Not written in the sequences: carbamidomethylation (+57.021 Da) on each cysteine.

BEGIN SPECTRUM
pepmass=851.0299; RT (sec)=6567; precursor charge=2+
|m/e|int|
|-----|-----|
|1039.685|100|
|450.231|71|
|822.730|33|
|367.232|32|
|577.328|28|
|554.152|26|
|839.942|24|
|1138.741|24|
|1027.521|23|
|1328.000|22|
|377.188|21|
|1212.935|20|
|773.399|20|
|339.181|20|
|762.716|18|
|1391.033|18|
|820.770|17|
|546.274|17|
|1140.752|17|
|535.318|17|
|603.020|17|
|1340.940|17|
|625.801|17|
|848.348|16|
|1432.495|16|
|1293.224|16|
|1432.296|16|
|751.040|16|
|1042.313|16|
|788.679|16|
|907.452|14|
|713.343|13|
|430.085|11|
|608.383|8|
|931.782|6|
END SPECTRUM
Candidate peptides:
1. [-17.0265]-QALPGLVPLLLETLLK 60%
Measured neutral mass: 1700.045 Da
Peak assignments: {"internal PGLV": 367.232, "b5": 450.231, "y9": 1039.685, "y10": 1138.741}

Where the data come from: Derived from Arabidopsis thaliana. Sample conditions: extract: IgG bead affinity purification, in-gel tryptic digest. Proteins were subjected to digestion with trypsin. Spectra from maXis.